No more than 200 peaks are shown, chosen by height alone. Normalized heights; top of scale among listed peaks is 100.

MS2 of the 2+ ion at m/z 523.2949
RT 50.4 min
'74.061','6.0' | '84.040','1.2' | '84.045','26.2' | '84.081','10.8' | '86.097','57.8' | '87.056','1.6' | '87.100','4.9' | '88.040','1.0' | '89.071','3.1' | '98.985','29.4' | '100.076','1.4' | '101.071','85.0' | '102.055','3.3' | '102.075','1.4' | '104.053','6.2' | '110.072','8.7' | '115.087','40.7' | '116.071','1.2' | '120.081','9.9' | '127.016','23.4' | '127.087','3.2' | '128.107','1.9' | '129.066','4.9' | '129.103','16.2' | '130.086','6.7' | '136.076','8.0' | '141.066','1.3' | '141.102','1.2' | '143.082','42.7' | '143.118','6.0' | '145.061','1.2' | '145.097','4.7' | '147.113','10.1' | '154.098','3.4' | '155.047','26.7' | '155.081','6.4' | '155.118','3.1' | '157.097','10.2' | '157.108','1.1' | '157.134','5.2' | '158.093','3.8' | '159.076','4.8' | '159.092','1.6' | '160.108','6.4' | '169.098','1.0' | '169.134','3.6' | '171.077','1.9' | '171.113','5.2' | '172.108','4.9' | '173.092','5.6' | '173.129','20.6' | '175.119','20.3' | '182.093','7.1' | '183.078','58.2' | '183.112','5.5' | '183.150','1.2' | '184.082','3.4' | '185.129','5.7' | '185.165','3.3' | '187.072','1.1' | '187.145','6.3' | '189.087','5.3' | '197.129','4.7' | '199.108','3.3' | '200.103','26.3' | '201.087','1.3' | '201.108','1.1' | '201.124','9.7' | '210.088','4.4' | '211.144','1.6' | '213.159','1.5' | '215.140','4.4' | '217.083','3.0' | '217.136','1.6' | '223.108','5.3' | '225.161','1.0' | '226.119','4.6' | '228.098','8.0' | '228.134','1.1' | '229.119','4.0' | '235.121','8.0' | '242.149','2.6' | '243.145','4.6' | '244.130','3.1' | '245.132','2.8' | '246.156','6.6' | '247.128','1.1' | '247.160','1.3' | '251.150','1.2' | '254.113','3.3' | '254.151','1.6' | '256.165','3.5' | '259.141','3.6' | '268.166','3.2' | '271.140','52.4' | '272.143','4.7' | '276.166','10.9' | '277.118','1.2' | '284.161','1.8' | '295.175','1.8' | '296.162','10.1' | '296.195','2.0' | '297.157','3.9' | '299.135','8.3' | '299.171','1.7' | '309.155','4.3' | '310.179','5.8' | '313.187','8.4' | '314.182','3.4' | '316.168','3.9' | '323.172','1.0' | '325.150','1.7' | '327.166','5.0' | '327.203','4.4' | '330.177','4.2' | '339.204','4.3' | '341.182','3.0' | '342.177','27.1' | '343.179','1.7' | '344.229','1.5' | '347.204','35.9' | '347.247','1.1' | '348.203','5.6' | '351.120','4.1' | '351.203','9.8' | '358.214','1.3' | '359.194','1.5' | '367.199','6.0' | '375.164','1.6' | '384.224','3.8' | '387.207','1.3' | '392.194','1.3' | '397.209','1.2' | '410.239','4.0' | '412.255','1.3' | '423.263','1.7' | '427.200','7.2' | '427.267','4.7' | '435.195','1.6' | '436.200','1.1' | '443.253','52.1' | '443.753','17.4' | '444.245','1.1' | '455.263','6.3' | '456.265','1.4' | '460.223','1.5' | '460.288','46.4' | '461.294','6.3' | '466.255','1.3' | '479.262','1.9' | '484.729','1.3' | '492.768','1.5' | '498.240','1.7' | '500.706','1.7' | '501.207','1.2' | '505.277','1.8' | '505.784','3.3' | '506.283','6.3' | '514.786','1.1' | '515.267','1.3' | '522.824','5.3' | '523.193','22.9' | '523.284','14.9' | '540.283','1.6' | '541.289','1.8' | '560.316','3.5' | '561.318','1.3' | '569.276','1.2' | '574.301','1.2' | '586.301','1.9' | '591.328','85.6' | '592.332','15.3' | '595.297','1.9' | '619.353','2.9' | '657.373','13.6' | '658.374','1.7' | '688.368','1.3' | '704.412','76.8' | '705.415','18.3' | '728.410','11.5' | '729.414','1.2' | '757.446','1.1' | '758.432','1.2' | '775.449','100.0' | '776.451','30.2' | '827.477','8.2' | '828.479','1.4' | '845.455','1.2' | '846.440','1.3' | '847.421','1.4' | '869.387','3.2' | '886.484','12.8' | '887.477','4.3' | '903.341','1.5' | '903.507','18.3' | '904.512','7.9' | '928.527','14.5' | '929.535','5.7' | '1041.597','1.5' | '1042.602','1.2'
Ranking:
#1 AAQALMLATR 99%
Molecular formula: C44H80N14O13S | Error: +0.2 ppm | Matched intensity: 56% | Order not fixed by the main ion series: none
Peaks accounted for:
| m/z | ion |
|---|---|
| 775.449 | y7 |
| 591.328 | y5 |
| 101.071 | imm(Q) |
| 704.412 | y6 |
| 86.097 | imm(L/I) |
| 271.140 | b3 |
| 460.288 | y4 |
| 143.082 | b2 |
| 115.087 | a2 |
| 347.204 | y3 |
| 776.451 | y7 M+1 |
| 342.177 | b4 |
| 200.103 | int(AQ) |
| 84.045 | imm(Q-NH3) |
| 175.119 | y1 |
| 705.415 | y6 M+1 |
| 903.507 | y8 |
| 592.332 | y5 M+1 |
| 886.484 | y8-NH3 |
| 276.166 | y2 |
| 313.187 | int(QAL) |
| 904.512 | y8 M+1 |
| 155.081 | int(AT-H2O) |
| 461.294 | y4 M+1 |
| 455.263 | b5 |
| 104.053 | imm(M) |
| 74.061 | imm(T) |
| 185.129 | int(AL) |
| 173.092 | int(AT) |
| 157.134 | int(AL-CO) |
| 172.108 | int(AQ-CO) |
| 87.100 | imm(L/I) M+1 |
| 427.267 | a5 |
| 145.097 | int(AT-CO) |
| 272.143 | b3 M+1 |
| 243.145 | a3 |
| 330.177 | y3-NH3 |
| 316.168 | int(ALM) |
| 158.093 | y1-NH3 |
| 384.224 | int(AQAL) |
| 259.141 | y2-NH3 |
| 314.182 | a4 |
| 254.113 | b3-NH3 |
| 245.132 | int(LM) |
| 586.301 | b6 |
| 479.262 | y9-NH3 2+ |
| 325.150 | b4-NH3 |
| 343.179 | b4 M+1 |
| 217.136 | int(LM-CO) |
| 456.265 | b5 M+1 |
| 102.075 | imm(Q) M+1 |
| 358.214 | int(LML) |
| 574.301 | y5-NH3 |
| 569.276 | b6-NH3 |
| 157.108 | y1-H2O |
| 757.446 | y7-H2O |
| 514.786 | parent-NH3 2+ |
| 201.108 | int(AQ) M+1 |

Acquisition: This one is from Methylocystis hydrogenophila. enzyme=trypsin. The experiment used Q Exactive as its mass spectrometer.